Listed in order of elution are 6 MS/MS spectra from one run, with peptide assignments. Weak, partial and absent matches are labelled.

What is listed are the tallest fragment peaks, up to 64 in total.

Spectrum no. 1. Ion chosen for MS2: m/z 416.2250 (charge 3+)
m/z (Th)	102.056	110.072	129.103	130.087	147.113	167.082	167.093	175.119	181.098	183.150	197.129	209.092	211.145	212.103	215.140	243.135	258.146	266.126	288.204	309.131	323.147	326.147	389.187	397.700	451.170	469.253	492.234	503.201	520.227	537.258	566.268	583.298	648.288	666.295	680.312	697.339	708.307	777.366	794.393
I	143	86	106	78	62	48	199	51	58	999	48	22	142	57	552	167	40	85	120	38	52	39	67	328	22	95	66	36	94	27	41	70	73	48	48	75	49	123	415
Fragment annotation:
ion	m/z
y1	147.113
y3	469.253
y4	583.298
y5	697.339
y6	794.393
y6(2+)	397.700
b2	243.135
y1-H2O	129.103
y1-NH3	130.087
y2-NH3	258.146
y4-NH3	566.268
y5-NH3	680.312
y6-NH3	777.366
y6-NH3(2+)	389.187
a2	215.140
PI-CO internal	183.150
PI internal	211.145
PN internal	212.103
NH[Carbamidomethyl] internal	309.131
H[Carbamidomethyl]Q internal	323.147
PNN internal	326.147
PNNH[Carbamidomethyl] internal	520.227
PNNH[Carbamidomethyl]Q internal	648.288
Imm-E	102.056
Imm-H	110.072
Top candidate: IEPIPNNH[Carbamidomethyl]QK
Est. probability: 0.75

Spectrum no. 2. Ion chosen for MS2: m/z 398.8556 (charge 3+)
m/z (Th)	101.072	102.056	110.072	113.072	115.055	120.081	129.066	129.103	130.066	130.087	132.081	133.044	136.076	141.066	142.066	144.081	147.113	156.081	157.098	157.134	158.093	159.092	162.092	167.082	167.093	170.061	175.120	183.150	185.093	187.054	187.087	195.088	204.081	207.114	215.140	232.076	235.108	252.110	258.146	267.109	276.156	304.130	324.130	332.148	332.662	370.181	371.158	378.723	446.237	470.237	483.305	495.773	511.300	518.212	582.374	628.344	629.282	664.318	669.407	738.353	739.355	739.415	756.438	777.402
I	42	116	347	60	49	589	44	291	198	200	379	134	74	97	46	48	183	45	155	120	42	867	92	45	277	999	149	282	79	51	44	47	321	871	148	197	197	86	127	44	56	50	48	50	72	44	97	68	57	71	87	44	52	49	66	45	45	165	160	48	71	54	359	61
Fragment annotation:
ion	m/z
y1	147.113
y2	276.156
y3	470.237
y5	664.318
y5(2+)	332.662
y6	777.402
y1-H2O	129.103
y1-NH3	130.087
y2-H2O	258.146
GHH[Carbamidomethyl]E internal	518.212
Imm-E	102.056
Imm-H	110.072
Imm-C(cam)	133.044
Imm-W	159.092
Top candidate: WC[Carbamidomethyl]AIGHH[Carbamidomethyl]EK
Est. probability: 0.70

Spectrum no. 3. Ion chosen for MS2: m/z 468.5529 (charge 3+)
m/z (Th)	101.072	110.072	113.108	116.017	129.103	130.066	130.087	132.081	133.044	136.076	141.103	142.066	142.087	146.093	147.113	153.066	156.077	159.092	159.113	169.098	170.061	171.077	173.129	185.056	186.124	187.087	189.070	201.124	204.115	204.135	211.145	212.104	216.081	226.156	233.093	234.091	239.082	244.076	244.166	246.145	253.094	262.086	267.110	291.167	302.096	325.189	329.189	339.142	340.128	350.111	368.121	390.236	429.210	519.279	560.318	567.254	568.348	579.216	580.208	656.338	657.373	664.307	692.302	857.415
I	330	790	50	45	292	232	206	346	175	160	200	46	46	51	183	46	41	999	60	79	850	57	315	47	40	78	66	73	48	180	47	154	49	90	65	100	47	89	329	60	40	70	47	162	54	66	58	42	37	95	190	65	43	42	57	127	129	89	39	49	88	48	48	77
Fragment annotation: -
Top candidate: not identified

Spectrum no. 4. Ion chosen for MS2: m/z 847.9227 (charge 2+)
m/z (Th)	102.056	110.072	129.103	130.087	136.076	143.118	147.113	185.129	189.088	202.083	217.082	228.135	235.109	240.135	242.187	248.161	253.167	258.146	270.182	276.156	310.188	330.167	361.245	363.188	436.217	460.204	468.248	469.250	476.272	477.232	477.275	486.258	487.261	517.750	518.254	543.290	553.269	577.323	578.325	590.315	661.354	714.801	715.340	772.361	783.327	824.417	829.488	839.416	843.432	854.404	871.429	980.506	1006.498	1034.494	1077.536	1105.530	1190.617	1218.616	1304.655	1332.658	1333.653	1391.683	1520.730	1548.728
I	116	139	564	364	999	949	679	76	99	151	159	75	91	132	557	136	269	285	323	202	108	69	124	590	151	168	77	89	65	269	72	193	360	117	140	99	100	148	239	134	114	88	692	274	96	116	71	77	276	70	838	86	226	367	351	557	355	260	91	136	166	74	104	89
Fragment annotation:
ion	m/z
y1	147.113
y2	276.156
y3	363.188
y4	477.232
y5	590.315
y6	661.354
y7	824.417
y9	980.506
b4	543.290
b6	715.340
b7	772.361
b8	871.429
b8(2+)	436.217
b9	1034.494
b9(2+)	517.750
b10	1105.530
b10(2+)	553.269
b11	1218.616
b12	1332.658
b14	1548.728
y1-H2O	129.103
y1-NH3	130.087
y2-H2O	258.146
y4-NH3	460.204
b2-NH3	253.167
b8-NH3	854.404
a8	843.432
a9	1006.498
a10	1077.536
a11	1190.617
a12	1304.655
a14	1520.730
parent-NH3(2+)	839.416
AL internal	185.129
SE-CO internal	189.088
NS internal	202.083
SE internal	217.082
LN internal	228.135
YA internal	235.109
Imm-E	102.056
Imm-Y	136.076
b9(2+) isotope	518.254
b12 isotope	1333.653
Top candidate: LRSE[Carbamidomethyl]GDGVYALNSEK
Est. probability: 0.30
Not ruled out: [Carbamidomethyl]-LRSEGDGVYALNSEK 0.25; LRSEGD[Carbamidomethyl]GVYALNSEK 0.15

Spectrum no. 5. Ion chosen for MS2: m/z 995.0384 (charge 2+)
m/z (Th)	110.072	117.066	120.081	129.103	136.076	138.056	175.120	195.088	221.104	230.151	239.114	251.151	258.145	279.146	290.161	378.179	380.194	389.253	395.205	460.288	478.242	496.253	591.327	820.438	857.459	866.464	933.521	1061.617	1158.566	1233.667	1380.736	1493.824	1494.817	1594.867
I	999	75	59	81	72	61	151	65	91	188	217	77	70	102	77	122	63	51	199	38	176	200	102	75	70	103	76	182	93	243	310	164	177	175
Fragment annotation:
ion	m/z
y1	175.120
y3	389.253
y4	460.288
y7	820.438
y8	933.521
y9	1061.617
y11	1233.667
y12	1380.736
y13	1493.824
y14	1594.867
y15(2+)	866.464
b2	258.145
b3	395.205
b4	496.253
y15-H2O(2+)	857.459
b4-H2O	478.242
b5-H2O	591.327
a1	117.066
a2	230.151
HT-H2O internal	221.104
HT internal	239.114
LH internal	251.151
Imm-H	110.072
Imm-F	120.081
y13 isotope	1494.817
Top candidate: [Carbamidomethyl]-SLHTLFGDKLC[Carbamidomethyl]TVATLR
Est. probability: 0.75

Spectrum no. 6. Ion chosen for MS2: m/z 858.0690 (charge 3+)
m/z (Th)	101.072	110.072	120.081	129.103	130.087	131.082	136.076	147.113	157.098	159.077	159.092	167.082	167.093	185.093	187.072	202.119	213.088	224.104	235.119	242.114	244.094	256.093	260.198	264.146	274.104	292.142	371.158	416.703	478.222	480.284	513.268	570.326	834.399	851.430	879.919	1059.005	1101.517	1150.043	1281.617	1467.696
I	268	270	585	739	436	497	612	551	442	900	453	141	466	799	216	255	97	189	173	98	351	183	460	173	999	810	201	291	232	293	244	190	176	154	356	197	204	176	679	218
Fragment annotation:
ion	m/z
y1	147.113
y2	260.198
y4	480.284
y7	851.430
y11	1281.617
y12	1467.696
y14(2+)	879.919
y19(2+)	1101.517
y20(2+)	1150.043
b2	159.077
b3	274.104
b4	371.158
y1-H2O	129.103
y1-NH3	130.087
y7-NH3	834.399
b3-H2O	256.093
a2	131.082
PS-CO internal	157.098
PS-H2O internal	167.082
PS internal	185.093
GE internal	187.072
DP internal	213.088
PSG-H2O internal	224.104
PSG internal	242.114
DQ internal	244.094
PH[Carbamidomethyl]-CO internal	264.146
PH[Carbamidomethyl] internal	292.142
PH[Carbamidomethyl]W internal	478.222
Imm-Q	101.072
Imm-H	110.072
Imm-F	120.081
Imm-Y	136.076
Imm-W	159.092
Top candidate: TGDPSGEGLPH[Carbamidomethyl]WPAFDQNEGYLK
Est. probability: 0.40

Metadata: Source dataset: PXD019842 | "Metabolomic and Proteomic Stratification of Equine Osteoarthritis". The biological material was derived from Equus caballus. The sample: material: synovial fluid; extract: native (no depletion). The digestion used trypsin. The instrument was Q Exactive.